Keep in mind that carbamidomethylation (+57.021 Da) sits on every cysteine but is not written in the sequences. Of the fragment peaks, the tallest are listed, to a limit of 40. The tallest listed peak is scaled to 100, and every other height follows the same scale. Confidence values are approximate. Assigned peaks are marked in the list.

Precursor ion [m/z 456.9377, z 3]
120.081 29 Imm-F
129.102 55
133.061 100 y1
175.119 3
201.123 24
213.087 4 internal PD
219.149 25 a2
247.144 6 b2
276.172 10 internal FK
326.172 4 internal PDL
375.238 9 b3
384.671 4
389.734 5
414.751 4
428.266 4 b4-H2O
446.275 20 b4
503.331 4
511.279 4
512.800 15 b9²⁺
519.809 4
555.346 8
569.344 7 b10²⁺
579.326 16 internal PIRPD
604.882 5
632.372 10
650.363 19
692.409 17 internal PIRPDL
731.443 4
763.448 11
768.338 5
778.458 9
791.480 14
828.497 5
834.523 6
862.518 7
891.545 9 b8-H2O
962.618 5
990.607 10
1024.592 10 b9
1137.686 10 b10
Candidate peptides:
1. VFKAPIRPDLVN [0.99]
Precursor error: -0.9 ppm
Bond coverage: 6 of 11
Source protein: 60S ribosomal protein L4 (LOC113508986, A0A7E5X5U8)
Protein's organism: Trichoplusia ni

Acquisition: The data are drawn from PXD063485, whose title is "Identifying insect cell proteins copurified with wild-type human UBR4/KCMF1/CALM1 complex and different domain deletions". Source organism: Trichoplusia ni. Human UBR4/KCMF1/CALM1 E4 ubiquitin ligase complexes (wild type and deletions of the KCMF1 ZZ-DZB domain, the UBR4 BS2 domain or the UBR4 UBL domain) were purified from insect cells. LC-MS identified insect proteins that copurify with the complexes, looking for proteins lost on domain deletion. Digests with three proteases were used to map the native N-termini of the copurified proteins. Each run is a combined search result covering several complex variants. Experimental condition: strain: High Five cells; material: purified recombinant human UBR4/KCMF1/CALM1 complex with copurified insect proteins; extract: HisTrap affinity and size-exclusion purification. Digest: Asp-N. Which instrument and fragmentation? Orbitrap Exploris 480 and HCD.